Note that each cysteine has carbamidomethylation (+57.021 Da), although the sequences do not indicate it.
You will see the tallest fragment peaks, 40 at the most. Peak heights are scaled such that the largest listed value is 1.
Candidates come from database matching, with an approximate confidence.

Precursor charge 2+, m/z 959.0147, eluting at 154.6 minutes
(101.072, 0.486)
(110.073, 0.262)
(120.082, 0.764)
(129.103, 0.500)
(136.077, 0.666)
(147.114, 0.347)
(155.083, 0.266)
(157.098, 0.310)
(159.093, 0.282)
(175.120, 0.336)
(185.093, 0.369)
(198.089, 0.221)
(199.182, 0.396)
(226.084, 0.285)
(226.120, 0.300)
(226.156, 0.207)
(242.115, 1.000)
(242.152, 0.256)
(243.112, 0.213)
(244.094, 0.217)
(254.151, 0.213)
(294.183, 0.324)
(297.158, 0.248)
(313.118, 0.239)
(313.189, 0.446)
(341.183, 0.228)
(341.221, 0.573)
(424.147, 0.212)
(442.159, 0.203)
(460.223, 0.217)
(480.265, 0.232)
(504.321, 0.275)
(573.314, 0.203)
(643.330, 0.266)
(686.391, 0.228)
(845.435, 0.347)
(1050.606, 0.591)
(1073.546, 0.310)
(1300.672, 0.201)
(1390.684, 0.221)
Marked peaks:
| m/z | ion |
|---|---|
| 147.114 | y1 +K |
| 1050.606 | y9 |
| 185.093 | b2 +SP |
| 242.115 | b3 +G |
| 341.183 | b4 +V |
| 129.103 | y1-H2O |
| 157.098 | a2 |
| 313.189 | a4 |
| 254.151 | int PGV |
| 297.158 | int PQA |
| 460.223 | int PQAY |
| 686.391 | int PQAYLL |
| 101.072 | imm. Q |
| 120.082 | imm. F |
| 136.077 | imm. Y |
Suggested sequence: SPGVSYYLPQAYLLFAK
Est. probability: 90%
Modifications: none
Chemical formula: C94H137N19O24
Monoisotopic mass: 1916.0084 Da
Cleavages seen: 5 of 16
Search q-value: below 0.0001
Source protein: CDP-diacylglycerol--glycerol-3-phosphate 3-phosphatidyltransferase (PEL1, A0A1D8PQL5)
Location: 337-353
Precursor neutral mass: 1916.015 Da

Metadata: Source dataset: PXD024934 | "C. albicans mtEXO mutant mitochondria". The sample under study is from Candida albicans. Conditions of this sample: material: isolated mitochondria; extract: FASP trypsin digest. Protein digestion was performed with trypsin. Data were collected with HCD fragmentation on LTQ Orbitrap Elite.